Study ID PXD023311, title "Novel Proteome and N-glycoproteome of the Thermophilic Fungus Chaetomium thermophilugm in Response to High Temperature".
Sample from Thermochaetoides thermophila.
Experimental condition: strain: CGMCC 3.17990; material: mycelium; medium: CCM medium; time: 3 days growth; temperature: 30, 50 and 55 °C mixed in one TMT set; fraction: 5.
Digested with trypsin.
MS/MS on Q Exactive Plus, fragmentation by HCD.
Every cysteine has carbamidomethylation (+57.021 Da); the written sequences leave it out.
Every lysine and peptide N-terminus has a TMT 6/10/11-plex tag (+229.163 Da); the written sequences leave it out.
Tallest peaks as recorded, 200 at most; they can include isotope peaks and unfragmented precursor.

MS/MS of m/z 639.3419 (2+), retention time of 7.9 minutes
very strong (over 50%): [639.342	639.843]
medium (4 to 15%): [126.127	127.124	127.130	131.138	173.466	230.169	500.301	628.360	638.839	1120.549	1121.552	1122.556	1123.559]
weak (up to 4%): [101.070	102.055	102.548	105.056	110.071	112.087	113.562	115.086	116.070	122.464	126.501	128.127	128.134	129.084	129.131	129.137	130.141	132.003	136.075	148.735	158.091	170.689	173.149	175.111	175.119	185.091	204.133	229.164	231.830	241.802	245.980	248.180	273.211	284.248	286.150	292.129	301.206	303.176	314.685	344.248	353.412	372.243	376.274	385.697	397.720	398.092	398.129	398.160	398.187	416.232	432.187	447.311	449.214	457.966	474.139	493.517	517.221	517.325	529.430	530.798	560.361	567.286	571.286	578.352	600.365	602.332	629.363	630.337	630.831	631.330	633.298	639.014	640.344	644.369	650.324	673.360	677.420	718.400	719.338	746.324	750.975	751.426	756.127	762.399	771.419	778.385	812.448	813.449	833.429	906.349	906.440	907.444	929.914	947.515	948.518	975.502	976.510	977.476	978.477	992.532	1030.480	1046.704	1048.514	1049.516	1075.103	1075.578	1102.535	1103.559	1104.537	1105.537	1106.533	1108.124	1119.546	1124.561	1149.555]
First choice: AAQQPSYQR (prob. 99%)
Monoisotopic mass: 1276.6727 Da; Bonds covered: 7 of 8; Source protein: Uncharacterized protein (CTHT_0010220, G0S0J3); Organism: Chaetomium thermophilum; Stretches of unproven order: P5-S6
Peak annotations: precursor(2+) = 639.342, precursor(2+) M+1 = 639.843, b4 = 628.360, reporter ion = 127.124, reporter ion = 131.138, intact tag = 230.169, reporter ion = 127.130, reporter ion = 126.127, b3 = 500.301, y1 = 175.119, y8 = 977.476, reporter ion = 129.137, y5 = 650.324, reporter ion = 128.134, reporter ion = 130.141, precursor(2+) M+2 = 640.344, reporter ion = 128.127, b1 = 301.206, y7 = 906.440, reporter ion = 129.131, b6 = 812.448, precursor-NH3(2+) = 630.831, b2 = 372.243, a4 = 600.365, b7 = 975.502, b4 M+1 = 629.363, y5-NH3 = 633.298, y8 M+1 = 978.477, immonium Y = 136.075, a1 = 273.211, precursor-NH3(2+) M+1 = 631.330, b6 M+1 = 813.449, b8 = 1103.559, y2-NH3 = 286.150, y6 = 778.385, precursor-H2O(2+) = 630.337, b7 M+1 = 976.510, immonium Q = 101.070, a2 = 344.248, a7 M+1 = 948.518, y1-NH3 = 158.091, a7 = 947.515, y3-NH3 = 449.214, y2 = 303.176, y7 M+1 = 907.444, immonium R-NH3 = 112.087